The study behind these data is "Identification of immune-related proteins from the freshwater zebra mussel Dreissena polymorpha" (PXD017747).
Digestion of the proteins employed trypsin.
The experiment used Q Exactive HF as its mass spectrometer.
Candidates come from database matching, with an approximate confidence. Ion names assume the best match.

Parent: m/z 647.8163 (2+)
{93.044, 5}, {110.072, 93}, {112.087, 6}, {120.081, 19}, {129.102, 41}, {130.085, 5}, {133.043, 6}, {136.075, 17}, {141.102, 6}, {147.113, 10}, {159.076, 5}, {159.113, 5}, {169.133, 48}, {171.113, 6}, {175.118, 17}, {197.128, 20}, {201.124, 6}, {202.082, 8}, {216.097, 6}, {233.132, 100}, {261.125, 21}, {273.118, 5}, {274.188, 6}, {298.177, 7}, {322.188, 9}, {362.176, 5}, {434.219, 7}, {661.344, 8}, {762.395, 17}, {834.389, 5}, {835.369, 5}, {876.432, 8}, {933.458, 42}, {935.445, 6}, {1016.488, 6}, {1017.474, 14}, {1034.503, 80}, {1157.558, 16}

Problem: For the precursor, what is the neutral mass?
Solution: 1293.618 Da = 2 × (m/z − 1.00728).

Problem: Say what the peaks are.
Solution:
  112.09 imm. R-NH3
  133.04 imm. C(cam)
  159.08 int(TG)
  197.13 b2-CH4SO
  216.10 int(NT)
  233.13 a2
  261.13 b2
  273.12 int(TGN)
  274.19 y2
  298.18 b3-CH4SO
  362.18 b3
  434.22 y3
  661.34 y5
  762.40 y6
  876.43 y7
  933.46 y8
  1016.49 y9-H2O
  1017.47 y9-NH3
  1034.50 y9

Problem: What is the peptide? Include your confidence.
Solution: M[Oxidation]ITGNTNIC[Carbamidomethyl]RV 99%